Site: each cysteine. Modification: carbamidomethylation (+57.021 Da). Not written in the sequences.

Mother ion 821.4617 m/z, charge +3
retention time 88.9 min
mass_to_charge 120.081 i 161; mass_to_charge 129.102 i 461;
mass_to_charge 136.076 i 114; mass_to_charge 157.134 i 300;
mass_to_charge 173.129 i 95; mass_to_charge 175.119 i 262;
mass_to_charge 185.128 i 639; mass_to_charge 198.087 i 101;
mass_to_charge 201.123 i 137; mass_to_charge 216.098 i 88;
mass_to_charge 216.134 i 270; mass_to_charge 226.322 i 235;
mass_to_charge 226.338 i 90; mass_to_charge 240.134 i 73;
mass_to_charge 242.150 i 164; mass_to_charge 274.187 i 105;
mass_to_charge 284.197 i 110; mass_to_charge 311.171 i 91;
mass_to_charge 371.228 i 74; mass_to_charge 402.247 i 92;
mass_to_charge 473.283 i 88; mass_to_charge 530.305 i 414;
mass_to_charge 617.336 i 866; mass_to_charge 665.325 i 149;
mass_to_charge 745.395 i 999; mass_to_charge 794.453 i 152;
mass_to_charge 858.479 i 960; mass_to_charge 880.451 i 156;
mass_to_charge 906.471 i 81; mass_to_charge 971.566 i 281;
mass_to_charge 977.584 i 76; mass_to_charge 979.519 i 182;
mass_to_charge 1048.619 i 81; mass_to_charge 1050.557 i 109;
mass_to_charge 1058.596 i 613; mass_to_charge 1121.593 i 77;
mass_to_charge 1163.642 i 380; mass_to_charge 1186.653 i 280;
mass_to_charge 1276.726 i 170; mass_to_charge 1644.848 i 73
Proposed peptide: IAVSKPNGPLADLQSLLQSGAQVR (confident, 99%)
Elemental formula: C107H184N32O34
Mass error: -0.8 ppm
Explained intensity: 78%
Bonds covered: 17 of 23
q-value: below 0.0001
Protein's organism: Rattus norvegicus
Stretches of unproven order: I1-A2, K5-L10
Peak assignments:
a2	157.13
internal SL-CO	173.13
y1	175.12
b2	185.13
internal QS-H2O	198.09
internal SL	201.12
internal QS	216.10
internal SK	216.13
internal LQ	242.15
y2	274.19
b3	284.20
b4	371.23
y3	402.25
y4	473.28
y5	530.31
y6	617.34
y7	745.40
y8	858.48
y9	971.57
b10	977.58
b11	1048.62
y10	1058.60
b12	1163.64
y11	1186.65
b13	1276.73

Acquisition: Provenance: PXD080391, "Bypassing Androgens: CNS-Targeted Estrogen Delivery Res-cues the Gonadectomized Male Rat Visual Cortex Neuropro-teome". Derived from Rattus norvegicus. Conditions of this sample: strain: Brown Norway; material: visual cortex; treatment: orchiectomy. The protease here was trypsin. MS instrument: Orbitrap Exploris 480.